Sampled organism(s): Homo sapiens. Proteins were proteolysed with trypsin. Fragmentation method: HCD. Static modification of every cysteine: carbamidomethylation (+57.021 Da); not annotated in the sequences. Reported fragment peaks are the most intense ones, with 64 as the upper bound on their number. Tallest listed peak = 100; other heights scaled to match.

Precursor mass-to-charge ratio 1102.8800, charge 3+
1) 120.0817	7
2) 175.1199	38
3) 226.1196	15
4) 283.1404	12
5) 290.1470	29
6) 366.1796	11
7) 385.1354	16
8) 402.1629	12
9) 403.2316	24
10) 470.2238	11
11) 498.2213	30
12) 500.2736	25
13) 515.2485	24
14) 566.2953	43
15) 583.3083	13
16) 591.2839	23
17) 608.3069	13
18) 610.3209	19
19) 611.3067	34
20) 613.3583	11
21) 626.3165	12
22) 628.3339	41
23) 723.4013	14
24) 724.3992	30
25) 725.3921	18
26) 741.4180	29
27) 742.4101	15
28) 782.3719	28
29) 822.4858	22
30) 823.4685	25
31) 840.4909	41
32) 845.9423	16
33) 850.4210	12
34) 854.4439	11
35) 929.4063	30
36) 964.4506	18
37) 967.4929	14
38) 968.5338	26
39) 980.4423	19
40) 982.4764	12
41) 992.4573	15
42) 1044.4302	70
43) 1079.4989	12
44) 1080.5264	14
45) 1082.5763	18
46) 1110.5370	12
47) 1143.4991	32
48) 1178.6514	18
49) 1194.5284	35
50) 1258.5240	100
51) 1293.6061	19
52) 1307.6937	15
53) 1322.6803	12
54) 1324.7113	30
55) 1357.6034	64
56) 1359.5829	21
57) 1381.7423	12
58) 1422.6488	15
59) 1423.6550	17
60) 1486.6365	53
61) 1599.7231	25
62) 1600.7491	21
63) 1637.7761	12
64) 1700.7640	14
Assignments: 175.12 y1 +R; 290.15 y2 +D; 403.23 y3 +L; 566.30 y4 +Y; 782.37 y6 +SE; 929.41 y7 +M(ox); 1044.43 y8 +D; 1143.50 y9 +V; 1258.52 y10 +D; 1357.60 y11 +V; 1486.64 y12 +E; 1599.72 y13 +L; 1700.76 y14 +T; 402.16 b4; 515.25 b5 +L; 628.33 b6 +I; 741.42 b7 +L; 840.49 b8 +V; 968.53 b9 +Q; 1082.58 b10 +N; 1324.71 b12 +LE; 1381.74 b13 +G; 1079.50 y9-CH4SO; 1194.53 y10-CH4SO; 1293.61 y11-CH4SO; 1422.65 y12-CH4SO; 385.14 b4-NH3; 498.22 b5-NH3; 610.32 b6-H2O; 611.31 b6-NH3; 723.40 b7-H2O; 724.40 b7-NH3; 822.49 b8-H2O; 823.47 b8-NH3; 1178.65 b11-NH3; 1307.69 b12-NH3; 226.12 int(PQ); 283.14 int(GPQ); 1423.66 y12-CH4SO M+1
Peptide call: QTGDLILVQNLEGPQTLEVDVDM(ox)SEYLDR (firm, 99%)
Molecular formula: C141H228N36O53S; Monoisotopic mass: 3305.5973 Da; Matched intensity: 75%; Cleavages seen: 22 of 28; Neutral mass: 3305.618 Da; Stretches of unproven order: Q1-D4, L11-E12, P14-Q15, S24-E25